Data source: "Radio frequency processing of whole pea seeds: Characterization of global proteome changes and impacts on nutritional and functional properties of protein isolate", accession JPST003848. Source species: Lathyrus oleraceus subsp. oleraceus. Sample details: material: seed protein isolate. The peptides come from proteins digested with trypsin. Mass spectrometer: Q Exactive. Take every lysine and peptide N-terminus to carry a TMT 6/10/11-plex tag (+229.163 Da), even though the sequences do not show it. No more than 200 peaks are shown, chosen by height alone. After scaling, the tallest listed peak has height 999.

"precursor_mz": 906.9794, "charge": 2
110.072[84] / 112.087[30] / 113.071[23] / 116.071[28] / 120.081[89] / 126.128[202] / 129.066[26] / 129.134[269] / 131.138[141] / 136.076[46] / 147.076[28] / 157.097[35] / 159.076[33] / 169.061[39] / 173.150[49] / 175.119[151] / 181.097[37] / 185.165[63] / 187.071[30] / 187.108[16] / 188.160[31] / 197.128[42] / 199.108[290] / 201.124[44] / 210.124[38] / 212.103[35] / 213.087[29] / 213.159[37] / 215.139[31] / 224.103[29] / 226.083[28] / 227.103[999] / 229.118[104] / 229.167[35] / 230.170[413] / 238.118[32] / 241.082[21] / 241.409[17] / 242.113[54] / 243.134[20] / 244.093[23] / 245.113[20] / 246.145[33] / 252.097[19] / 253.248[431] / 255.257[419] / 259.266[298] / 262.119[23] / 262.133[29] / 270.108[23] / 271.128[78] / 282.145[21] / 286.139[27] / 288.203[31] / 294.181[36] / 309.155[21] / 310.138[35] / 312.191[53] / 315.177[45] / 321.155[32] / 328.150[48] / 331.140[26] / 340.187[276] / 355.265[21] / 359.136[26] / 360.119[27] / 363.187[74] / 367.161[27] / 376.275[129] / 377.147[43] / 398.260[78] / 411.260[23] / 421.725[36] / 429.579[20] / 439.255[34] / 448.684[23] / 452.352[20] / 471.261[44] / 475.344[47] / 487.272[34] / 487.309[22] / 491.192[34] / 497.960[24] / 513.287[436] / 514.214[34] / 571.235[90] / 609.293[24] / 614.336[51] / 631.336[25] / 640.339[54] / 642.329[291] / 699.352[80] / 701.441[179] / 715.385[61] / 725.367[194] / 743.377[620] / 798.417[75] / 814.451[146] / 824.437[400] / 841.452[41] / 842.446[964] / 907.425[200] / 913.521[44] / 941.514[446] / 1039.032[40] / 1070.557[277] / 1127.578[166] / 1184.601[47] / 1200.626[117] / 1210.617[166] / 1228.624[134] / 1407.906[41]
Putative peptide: PADETVVEGTPEIVGA
Conf.: very strong, 99%
Theoretical neutral mass: 1811.9356 Da
Error: +4.8 ppm
Cleavages seen: 11 of 15
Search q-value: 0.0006
Assignments: tag reporter (126.128); y(2)-H2O (129.066); tag reporter (129.134); tag reporter (131.138); y(2) (147.076); whole tag (230.170); y(3) (246.145); int(VEG) (286.139); int(TPE-H2O) (310.138); int(TPE) (328.150); int(PEI) (340.187); b(2) (398.260); int(PEIV) (439.255); b(3) (513.287); a(4) (614.336); b(4) (642.329); a(5) (715.385); b(5)-H2O (725.367); b(5) (743.377); a(6) (814.451); b(6)-H2O (824.437); b(6) (842.446); a(7) (913.521); b(7) (941.514); b(8) (1070.557); b(9) (1127.578); a(10) (1200.626); b(10)-H2O (1210.617); b(10) (1228.624)